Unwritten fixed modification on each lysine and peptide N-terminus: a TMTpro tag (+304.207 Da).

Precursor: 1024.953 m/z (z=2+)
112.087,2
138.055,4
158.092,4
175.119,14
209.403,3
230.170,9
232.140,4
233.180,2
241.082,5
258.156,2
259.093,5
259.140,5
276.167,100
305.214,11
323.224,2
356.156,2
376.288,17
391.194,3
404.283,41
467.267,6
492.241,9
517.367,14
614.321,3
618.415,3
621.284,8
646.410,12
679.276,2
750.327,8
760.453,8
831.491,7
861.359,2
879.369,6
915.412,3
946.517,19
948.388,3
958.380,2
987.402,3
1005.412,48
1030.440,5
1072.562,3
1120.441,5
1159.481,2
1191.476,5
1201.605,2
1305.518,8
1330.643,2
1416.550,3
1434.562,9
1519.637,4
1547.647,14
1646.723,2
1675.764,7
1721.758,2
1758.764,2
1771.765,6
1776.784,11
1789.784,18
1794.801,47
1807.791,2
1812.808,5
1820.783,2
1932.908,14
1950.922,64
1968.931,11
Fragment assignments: 276.167 [y2] | 1005.412 [y9-H3PO4] | 404.283 [b1] | 946.517 [b6] | 376.288 [a1] | 517.367 [b2] | 175.119 [y1] | 1547.647 [y14-H3PO4] | 646.410 [b3] | 305.214 [cleaved tag] | 1434.562 [y13-H3PO4] | 492.241 [y4] | 621.284 [y5] | 750.327 [y6] | 760.453 [b4] | 1305.518 [y12-H3PO4] | 1675.764 [b13-H3PO4] | 831.491 [b5] | 879.369 [y7] | 259.093 [int EE] | 1120.441 [y10-H3PO4] | 259.140 [y2-NH3] | 1191.476 [y11-H3PO4] | 241.082 [int EE-H2O] | 158.092 [y1-NH3] | 1072.562 [b8-H3PO4] | 948.388 [y8-H3PO4] | 391.194 [y3] | 618.415 [a3] | 861.359 [y7-H2O] | 258.156 [y2-H2O] | 112.087 [R-NH3 immonium] | 1330.643 [b10-H3PO4] | 1201.605 [b9-H3PO4]
Matches:
1) VIENADGS[+79.9663]EEETDTR (0.99)
Modified residues: phosphorylation on S8
Molecular formula: C73[13C]7H131N20[15N]2O38P
Explained intensity: 63%
Protein: Myosin-11 (MYH11, P35749)
Residues: 1947-1961
Precursor neutral mass: 2047.891 Da
Order not fixed by the main ion series: G7-S8

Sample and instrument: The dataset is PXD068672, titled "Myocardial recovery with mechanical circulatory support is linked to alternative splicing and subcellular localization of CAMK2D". In terms of species, the sample is from Homo sapiens. Recorded for this sample: material: left ventricular myocardium. The peptides come from proteins digested with trypsin. These spectra were measured on Q Exactive HF-X. Fragment m/z values are singly charged equivalents where a charge could be assigned, and as recorded otherwise.